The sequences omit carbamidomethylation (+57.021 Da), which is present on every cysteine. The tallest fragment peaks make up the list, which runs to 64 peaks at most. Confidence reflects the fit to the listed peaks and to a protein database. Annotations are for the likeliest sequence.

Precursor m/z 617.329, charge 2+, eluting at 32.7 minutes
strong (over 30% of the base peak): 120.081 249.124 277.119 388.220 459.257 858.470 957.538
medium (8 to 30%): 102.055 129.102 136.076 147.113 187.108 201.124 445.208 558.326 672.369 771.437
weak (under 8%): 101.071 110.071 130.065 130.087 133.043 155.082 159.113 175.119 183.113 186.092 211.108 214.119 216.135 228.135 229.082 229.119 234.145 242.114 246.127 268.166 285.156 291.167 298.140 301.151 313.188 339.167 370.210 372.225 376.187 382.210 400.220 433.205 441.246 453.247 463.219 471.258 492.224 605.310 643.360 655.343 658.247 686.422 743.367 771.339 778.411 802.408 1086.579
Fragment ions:
m/z 147.113: y1
m/z 234.145: y2
m/z 291.167: y3
m/z 388.220: y4
m/z 459.257: y5
m/z 558.326: y6
m/z 672.369: y7
m/z 771.437: y8
m/z 858.470: y9
m/z 957.538: y10
m/z 1086.579: y11
m/z 277.119: b2
m/z 376.187: b3
m/z 463.219: b4
m/z 129.102: y1-H2O
m/z 130.087: y1-NH3
m/z 216.135: y2-H2O
m/z 370.210: y4-H2O
m/z 441.246: y5-H2O
m/z 655.343: y7-NH3
m/z 445.208: b4-H2O
m/z 249.124: a2
m/z 155.082: internal PG
m/z 159.113: internal VS-CO
m/z 187.108: internal VS
m/z 201.124: internal EV-CO
m/z 211.108: internal EV-H2O
m/z 214.119: internal VN
m/z 229.119: internal EV
m/z 242.114: internal PGS
m/z 268.166: internal VAP
m/z 285.156: internal NVA
m/z 301.151: internal SVN
m/z 313.188: internal VNV
m/z 382.210: internal NVAP
m/z 400.220: internal VSVN
m/z 102.055: Imm-E
m/z 120.081: Imm-F
Hits:
1. FEVSVNVAPGSK	0.99
Modified residues: none
Elemental formula: C55H88N14O18
Calculated monoisotopic mass: 1232.6401 Da
Share of listed intensity explained: 87%
Bond coverage: 11 of 11
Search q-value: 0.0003
Protein: Inter alpha-trypsin inhibitor, heavy chain 4 (Itih4, A6X935)
Position in protein: 128-139
Organism: Mus musculus
Observed mass: 1232.643 Da

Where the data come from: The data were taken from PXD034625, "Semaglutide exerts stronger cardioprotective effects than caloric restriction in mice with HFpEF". The sample analysed here came from Mus musculus. Experimental condition: material: blood plasma. Protease for the digest: trypsin. The method of fragmentation was HCD.